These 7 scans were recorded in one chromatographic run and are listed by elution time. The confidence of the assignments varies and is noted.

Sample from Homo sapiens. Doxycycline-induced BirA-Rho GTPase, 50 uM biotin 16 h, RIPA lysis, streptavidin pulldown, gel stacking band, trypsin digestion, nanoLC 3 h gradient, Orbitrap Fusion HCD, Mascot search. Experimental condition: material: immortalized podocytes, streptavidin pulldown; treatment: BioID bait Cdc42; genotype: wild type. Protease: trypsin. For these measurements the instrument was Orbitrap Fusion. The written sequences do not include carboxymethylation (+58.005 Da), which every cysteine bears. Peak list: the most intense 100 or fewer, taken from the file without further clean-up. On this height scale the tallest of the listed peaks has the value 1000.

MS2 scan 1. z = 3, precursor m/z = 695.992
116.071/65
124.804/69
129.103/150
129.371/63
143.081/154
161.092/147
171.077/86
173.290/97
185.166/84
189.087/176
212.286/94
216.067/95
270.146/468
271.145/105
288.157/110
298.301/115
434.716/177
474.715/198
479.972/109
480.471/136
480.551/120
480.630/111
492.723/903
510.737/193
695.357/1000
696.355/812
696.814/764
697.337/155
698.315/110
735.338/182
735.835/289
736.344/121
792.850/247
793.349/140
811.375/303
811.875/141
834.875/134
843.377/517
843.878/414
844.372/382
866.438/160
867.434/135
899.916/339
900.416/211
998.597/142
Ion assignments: y1-H2O 129.103, a2 161.092, b2-H2O 171.077, b2 189.087, b3-H2O 270.146, b3 288.157, y13-NH3²⁺ 698.315, y14²⁺ 735.338, y14²⁺ M+1 735.835, y15²⁺ 792.850, y15²⁺ M+1 793.349, y16-CH4SO²⁺ 811.375, y16-CH4SO²⁺ M+1 811.875, y16-NH3²⁺ 834.875, y16²⁺ 843.377, y16²⁺ M+1 843.878, y8 866.438, y17²⁺ 899.916, y17²⁺ M+1 900.416
Top hit: STVLTN(deam)GEAAM(ox)QSSNSESKK
Est. probability: 0.90
Monoisotopic mass: 2084.9532 Da; Matched intensity: 40%

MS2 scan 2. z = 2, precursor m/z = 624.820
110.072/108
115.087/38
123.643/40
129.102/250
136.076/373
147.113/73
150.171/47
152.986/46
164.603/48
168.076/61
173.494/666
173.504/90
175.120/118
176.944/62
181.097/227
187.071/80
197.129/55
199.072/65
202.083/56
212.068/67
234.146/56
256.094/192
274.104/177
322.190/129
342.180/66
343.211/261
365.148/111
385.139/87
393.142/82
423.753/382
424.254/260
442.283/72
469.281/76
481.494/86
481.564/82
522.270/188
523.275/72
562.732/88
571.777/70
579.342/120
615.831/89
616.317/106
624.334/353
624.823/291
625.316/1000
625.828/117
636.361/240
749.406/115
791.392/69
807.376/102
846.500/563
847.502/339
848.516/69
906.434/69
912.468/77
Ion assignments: imm(H) 110.072, y1 175.120, internal-GE 187.071, internal-VP 197.129, b2-H2O 199.072, b3-H2O 256.094, b3 274.104, y3 343.211, b4-H2O 385.139, y8²⁺ 423.753, y8²⁺ M+1 424.254, y4 442.283, y5 579.342, parent-NH3²⁺ 616.317, parent²⁺ 624.823, y6 636.361, b8 807.376, y8 846.500, y8 M+1 847.502, b9 906.434
Top hit: (fo)-STGEPLGHVPAR
Est. probability: 0.65
Alternative assignments: S(fo)TGEPLGHVPAR, 0.15; ST(fo)GEPLGHVPAR, 0.05

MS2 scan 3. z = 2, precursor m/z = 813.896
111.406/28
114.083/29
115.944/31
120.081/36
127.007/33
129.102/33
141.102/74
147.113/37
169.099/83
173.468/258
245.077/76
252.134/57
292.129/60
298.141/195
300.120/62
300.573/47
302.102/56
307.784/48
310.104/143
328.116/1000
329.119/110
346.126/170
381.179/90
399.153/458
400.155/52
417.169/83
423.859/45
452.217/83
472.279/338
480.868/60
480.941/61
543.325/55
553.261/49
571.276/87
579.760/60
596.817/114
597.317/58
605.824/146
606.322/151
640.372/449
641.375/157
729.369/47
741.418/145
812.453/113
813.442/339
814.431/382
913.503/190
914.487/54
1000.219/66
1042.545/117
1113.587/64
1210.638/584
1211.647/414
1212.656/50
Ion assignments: y1-H2O 129.102, internal-AP-CO 141.102, y1 147.113, internal-AP 169.099, b2 245.077, internal-PAE 298.141, b3-H2O 328.116, b3-H2O M+1 329.119, b3 346.126, b4-H2O 399.153, b4-H2O M+1 400.155, b4 417.169, y4 472.279, y5 543.325, internal-PAETAT 571.276, y12-H2O²⁺ 596.817, y12-H2O²⁺ M+1 597.317, y12²⁺ 605.824, y12²⁺ M+1 606.322, y6 640.372, y6 M+1 641.375, y7 741.418, y9 913.503, y10 1042.545, y11 1113.587, y12 1210.638, y12 M+1 1211.647, y12 M+2 1212.656
Top hit: (fo)-SETAPAETATPAPVEK
Est. probability: 0.80
Alternative assignments: S(fo)ETAPAETATPAPVEK, 0.05

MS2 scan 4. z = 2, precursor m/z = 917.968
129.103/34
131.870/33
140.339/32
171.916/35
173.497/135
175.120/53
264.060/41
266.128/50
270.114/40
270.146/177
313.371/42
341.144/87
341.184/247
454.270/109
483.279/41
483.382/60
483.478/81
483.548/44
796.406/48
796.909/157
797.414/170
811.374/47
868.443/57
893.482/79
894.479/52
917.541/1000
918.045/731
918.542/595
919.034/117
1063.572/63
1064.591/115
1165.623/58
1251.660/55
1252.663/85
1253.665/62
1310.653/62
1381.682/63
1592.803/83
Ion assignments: y1-H2O 129.103, b2 270.146, b3 341.184, b4 454.270, y7 797.414, y8 868.443, y12 1310.653, y13 1381.682
Top hit: (fo)-LQALANEQAAAAHELEK
Est. probability: 0.40
Alternative assignments: none of these, 0.60

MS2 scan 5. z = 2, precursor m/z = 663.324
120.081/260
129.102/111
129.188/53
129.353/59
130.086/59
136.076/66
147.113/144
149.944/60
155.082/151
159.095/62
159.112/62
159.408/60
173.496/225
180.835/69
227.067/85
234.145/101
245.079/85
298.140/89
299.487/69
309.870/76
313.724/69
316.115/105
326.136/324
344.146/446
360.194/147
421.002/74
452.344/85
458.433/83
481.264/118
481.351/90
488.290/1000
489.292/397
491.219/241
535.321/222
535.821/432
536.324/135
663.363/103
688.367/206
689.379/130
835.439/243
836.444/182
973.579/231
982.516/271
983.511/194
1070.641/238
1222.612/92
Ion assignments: imm(F) 120.081, y1-H2O 129.102, y1-NH3 130.086, y1 147.113, b2-H2O 227.067, b2 245.079, internal-AEP 298.140, b3-H2O 326.136, b3 344.146, y4 488.290, y4 M+1 489.292, b4 491.219, y6 688.367, y7 835.439, y7 M+1 836.444, y8 982.516, y8 M+1 983.511
Top hit: (fo)-ESVFFAEPPFK
Est. probability: 0.80
Alternative assignments: ES(fo)VFFAEPPFK, 0.05

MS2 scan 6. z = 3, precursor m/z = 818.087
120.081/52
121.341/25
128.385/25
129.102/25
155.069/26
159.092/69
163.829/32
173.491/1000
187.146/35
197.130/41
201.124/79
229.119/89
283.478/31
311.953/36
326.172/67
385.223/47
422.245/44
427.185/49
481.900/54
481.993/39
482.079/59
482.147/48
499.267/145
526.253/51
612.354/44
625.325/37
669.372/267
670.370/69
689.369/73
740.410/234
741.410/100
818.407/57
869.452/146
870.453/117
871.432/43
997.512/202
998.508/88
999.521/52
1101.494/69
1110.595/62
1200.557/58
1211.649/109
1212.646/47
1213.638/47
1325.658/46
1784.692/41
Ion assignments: imm(W) 159.092, a2 201.124, b2 229.119, y3 385.223, b4-H2O 427.185, y4 499.267, b5-H2O 526.253, y5 612.354, b6-H2O 625.325, y6 669.372, y6 M+1 670.370, y7 740.410, y7 M+1 741.410, y8 869.452, y8 M+1 870.453, y9 997.512, y9 M+1 998.508, y10 1110.595, y11 1211.649, y11 M+1 1212.646, b12-NH3 1325.658
Top hit: VEESVVNQGWITLQEAGINLD(-h2o)R
Est. probability: 0.40
Alternative assignments: none of these, 0.60

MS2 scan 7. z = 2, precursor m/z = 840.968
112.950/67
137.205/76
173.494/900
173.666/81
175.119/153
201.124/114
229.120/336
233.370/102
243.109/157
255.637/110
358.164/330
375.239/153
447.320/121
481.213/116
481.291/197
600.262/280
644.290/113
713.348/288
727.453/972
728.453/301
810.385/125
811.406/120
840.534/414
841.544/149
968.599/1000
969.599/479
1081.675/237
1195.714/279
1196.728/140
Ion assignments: y1 175.119, a2 201.124, b2 229.120, internal-QN 243.109, b3 358.164, y3 375.239, b5 600.262, b6 713.348, y7 727.453, y7 M+1 728.453, y9 968.599, y9 M+1 969.599, y10 1081.675, y11 1195.714, y11 M+1 1196.728
Top hit: (fo)-SLEQNIQLPAALLSR
Est. probability: 0.75
Alternative assignments: S(fo)LEQNIQLPAALLSR, 0.10; none of these, 0.15